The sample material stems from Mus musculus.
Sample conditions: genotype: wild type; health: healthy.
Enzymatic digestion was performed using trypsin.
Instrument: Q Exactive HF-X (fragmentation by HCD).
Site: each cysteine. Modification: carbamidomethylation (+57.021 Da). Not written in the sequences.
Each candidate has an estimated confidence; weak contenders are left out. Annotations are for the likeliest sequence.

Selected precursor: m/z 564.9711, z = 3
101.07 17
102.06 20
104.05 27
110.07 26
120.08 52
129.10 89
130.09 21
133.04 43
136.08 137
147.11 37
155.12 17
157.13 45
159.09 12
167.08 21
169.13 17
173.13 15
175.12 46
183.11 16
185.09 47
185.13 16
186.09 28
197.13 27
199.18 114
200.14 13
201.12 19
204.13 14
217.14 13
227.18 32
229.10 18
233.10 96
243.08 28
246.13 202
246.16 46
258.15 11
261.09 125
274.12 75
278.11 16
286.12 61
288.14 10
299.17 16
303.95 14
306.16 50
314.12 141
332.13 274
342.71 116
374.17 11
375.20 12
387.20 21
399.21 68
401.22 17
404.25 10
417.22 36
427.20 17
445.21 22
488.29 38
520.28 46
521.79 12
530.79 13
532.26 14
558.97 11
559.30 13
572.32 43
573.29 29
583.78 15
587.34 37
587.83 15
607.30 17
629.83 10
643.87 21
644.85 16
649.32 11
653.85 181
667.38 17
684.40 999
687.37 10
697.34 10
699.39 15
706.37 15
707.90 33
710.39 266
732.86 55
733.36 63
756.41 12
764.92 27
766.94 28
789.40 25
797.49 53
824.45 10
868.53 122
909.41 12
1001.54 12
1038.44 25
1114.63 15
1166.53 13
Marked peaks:
ion	m/z
y1 +R	175.12
y2 +M	306.16
y4 +PE	532.26
y6^2 +LR	401.22
y8^2 +QI	521.79
y9^2 +T	572.32
y10^2 +Y	653.85
y11^2 +I	710.39
y12^2 +L	766.94
b2 +CL	274.12
b3 +I	387.20
a1	133.04
a2	246.13
p-18^3	558.97
p-17^3	559.30
imm. Q	101.07
imm. E	102.06
imm. M	104.05
imm. Y	136.08
Assignment: CLIYTQILRPEMR
Match confidence: firm
Calculated monoisotopic mass: 1691.8851 Da
Bonds covered: 9 of 12
Neutral mass: 1691.891 Da
Another precursor seems to contribute: EMAIPVLEAR/2 at m/z 564.81, with y2 246.16, b2 261.09, b3 332.13, y3 375.20, b4 445.21, y4 488.29, y6 684.40, y7 797.49, y8 868.53